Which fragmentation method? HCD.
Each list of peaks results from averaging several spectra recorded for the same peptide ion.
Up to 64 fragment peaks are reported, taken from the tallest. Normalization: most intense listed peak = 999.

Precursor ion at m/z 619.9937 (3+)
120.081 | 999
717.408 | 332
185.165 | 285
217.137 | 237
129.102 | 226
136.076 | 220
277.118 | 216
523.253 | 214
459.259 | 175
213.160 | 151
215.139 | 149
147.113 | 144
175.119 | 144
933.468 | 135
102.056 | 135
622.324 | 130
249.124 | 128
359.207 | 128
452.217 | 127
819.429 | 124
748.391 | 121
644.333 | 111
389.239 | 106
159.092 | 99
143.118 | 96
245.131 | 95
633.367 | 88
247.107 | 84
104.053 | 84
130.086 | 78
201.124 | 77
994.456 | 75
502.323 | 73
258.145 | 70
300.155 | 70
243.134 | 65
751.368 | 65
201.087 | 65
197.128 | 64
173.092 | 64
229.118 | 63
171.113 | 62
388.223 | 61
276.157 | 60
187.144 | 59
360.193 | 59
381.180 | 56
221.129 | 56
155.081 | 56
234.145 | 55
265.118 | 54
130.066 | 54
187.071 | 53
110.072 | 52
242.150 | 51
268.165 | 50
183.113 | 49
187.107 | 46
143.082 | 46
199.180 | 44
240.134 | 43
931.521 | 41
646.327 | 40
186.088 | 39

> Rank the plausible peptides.
LVYTLSTFNADMLLEK (prob. 99%)

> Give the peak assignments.
120.081 Imm-F, 185.165 a2, 217.137 int ML-28, 129.102 y1-18, 136.076 Imm-Y, 459.259 b4-18, 213.160 b2, 215.139 int TL, 147.113 y1, 933.468 y8, 102.056 Imm-E, 249.124 int TF, 819.429 y7, 748.391 y6, 389.239 y3, 245.131 int ML, 633.367 y5, 247.107 int YT-18, 104.053 Imm-M, 130.086 y1-17, 201.124 int LS, 502.323 y4, 258.145 y2-18, 243.134 int LE, 197.128 int TL-18, 276.157 y2, 187.144 int TL-28, 221.129 int TF-28, 265.118 int YT, 187.071 int AD, 183.113 int LS-18, 186.088 int NA

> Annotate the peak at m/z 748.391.
m/z 748.391 is identified as y6, representing the last 6 residues (DMLLEK), charge 1+.